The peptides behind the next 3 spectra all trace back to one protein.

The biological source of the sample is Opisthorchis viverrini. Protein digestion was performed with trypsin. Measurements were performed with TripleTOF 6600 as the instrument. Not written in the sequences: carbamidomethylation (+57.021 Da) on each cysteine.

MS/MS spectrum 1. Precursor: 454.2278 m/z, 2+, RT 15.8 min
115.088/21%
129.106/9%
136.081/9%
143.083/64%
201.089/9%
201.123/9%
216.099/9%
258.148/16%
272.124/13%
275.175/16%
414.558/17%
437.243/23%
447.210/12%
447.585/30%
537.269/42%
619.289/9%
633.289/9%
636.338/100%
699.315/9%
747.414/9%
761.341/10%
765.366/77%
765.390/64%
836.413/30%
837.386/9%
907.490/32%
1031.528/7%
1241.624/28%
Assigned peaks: y2+ = 275.175, y4+ = 537.269, y5+ = 636.338, y6+ = 765.366, y7+ = 836.413, b2+ = 143.083, b3+ = 272.124, b6+ = 633.289, b7+ = 761.341, y2-NH3+ = 258.148, a2+ = 115.088, internal-AE = 201.089
Peptide candidates:
#1 AAEVDFQK - secure, 99%

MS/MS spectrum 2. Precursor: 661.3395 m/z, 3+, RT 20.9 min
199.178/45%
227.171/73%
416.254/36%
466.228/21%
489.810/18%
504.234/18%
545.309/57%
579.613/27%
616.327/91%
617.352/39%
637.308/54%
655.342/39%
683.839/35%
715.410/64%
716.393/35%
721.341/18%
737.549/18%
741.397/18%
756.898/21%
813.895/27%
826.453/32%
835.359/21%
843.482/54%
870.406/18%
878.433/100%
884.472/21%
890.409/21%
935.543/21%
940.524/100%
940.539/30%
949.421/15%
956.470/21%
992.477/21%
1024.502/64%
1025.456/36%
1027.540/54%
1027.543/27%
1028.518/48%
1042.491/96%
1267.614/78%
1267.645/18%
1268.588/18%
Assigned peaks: y3+ = 416.254, y4+ = 545.309, y5+ = 616.327, y6+ = 715.410, y7+ = 843.482, y8+ = 940.524, y9+ = 1027.543, y13++ = 756.898, y14++ = 813.895, y15++ = 878.433, b2+ = 227.171, b6+ = 721.341, b9+ = 1042.491, b11+ = 1267.614, b12++ = 683.839, y7-NH3+ = 826.453, b9-H2O+ = 1024.502, b9-NH3+ = 1025.456, a2+ = 199.178, precursor-H2O+++ = 655.342
Peptide candidates:
#1 LIENNHYASPQVAELQR - secure, 99%

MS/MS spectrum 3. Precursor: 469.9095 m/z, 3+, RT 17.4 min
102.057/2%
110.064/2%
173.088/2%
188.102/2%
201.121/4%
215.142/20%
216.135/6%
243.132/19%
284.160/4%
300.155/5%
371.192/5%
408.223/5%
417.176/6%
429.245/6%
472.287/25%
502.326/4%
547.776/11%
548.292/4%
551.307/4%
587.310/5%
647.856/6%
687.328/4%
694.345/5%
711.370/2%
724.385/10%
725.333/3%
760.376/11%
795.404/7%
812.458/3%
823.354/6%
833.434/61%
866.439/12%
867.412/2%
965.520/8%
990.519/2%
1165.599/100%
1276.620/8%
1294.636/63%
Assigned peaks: y4+ = 472.287, y5+ = 587.310, y6+ = 724.385, y7+ = 795.404, y8+ = 866.439, y9+ = 965.520, y10++ = 547.776, y11+ = 1165.599, y12+ = 1294.636, b2+ = 243.132, y12-H2O+ = 1276.620, a2+ = 215.142, internal-SI = 201.121, internal-AEV = 300.155, internal-AEVA = 371.192, Imm-E = 102.057
Peptide candidates:
#1 IEAEVAAHDPSIR - secure, 99%

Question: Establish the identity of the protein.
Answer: Uncharacterized protein (T265_13055, A0A075AI56).